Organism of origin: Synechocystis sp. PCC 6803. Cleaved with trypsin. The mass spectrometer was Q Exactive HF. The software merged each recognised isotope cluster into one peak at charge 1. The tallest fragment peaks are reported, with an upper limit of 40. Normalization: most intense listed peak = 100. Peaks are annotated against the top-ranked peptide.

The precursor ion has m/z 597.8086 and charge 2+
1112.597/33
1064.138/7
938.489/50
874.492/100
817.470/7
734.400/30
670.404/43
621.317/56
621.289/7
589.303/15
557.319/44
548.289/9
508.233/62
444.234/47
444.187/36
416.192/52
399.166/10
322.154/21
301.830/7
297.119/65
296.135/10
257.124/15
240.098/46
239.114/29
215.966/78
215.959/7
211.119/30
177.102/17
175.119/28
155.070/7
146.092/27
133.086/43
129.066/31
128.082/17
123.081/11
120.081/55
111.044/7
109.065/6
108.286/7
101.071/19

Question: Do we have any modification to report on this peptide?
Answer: Yes, the peptide has oxidation on M8.

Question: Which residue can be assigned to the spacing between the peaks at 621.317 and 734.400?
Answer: The two peaks differ by 113.083; this matches leucine or isoleucine (L/I), residue mass 113.084.

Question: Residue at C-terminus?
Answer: It is arginine (R).

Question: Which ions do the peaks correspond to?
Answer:
101.071 a1+
120.081 imm. F
175.119 y1+
239.114 b2-H2O+
240.098 b2-NH3+
257.124 b2+
296.135 b3-H2O+
297.119 b3-NH3+
322.154 y2+
444.187 b4-NH3+
444.234 y3-CH4SO+
508.233 y3+
557.319 y4-CH4SO+
621.317 y4+
670.404 y5-CH4SO+
734.400 y5+
817.470 y6-CH4SO+
874.492 y7-CH4SO+
938.489 y7+

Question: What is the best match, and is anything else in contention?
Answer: QQGFLLWM(+15.99)R (99%)

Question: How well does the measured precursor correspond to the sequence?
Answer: That is an error of +0.9 ppm, since the calculated m/z is 597.8081.

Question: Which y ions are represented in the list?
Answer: y1, y2, y3, y4, y5 and y7.

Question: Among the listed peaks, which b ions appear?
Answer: b2.

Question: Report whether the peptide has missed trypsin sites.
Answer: Missed cleavages: none.